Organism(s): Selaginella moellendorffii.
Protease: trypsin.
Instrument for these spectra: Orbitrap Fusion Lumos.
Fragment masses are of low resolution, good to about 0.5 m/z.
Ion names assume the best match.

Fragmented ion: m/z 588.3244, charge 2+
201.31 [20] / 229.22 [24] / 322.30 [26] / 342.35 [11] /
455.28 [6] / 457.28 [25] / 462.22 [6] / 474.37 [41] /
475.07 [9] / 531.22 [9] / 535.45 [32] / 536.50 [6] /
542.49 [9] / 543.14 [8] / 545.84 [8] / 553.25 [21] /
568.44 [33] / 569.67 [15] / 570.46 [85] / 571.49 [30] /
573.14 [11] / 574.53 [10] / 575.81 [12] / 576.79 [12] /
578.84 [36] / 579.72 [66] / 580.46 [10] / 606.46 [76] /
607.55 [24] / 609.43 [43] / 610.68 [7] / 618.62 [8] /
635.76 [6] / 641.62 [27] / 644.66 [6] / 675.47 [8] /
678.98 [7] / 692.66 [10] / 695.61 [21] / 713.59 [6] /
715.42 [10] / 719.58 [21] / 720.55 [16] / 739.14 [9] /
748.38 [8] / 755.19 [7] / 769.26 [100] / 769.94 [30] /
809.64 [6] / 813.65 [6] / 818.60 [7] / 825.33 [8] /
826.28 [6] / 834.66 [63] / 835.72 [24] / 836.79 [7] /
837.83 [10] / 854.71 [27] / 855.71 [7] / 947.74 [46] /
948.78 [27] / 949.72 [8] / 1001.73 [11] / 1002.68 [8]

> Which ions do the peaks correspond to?
322.30 y2
535.45 y4
606.46 y5
719.58 y6
834.66 y7
947.74 y8
474.37 y8++
531.22 y9++
229.22 b2
342.35 b3
457.28 b4
570.46 b5
641.62 b6
854.71 b8
1001.73 b9
201.31 a2
542.49 a5
579.72 precursor-H2O++
536.50 y4 isotope
571.49 b5 isotope
607.55 y5 isotope
835.72 y7 isotope
855.71 b8 isotope
948.78 y8 isotope
1002.68 b9 isotope

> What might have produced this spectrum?
DILDIANVFR
Chance of being right: 0.99

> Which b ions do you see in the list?
b2, b3, b4, b5, b6, b8 and b9.

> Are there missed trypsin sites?
The peptide contains none.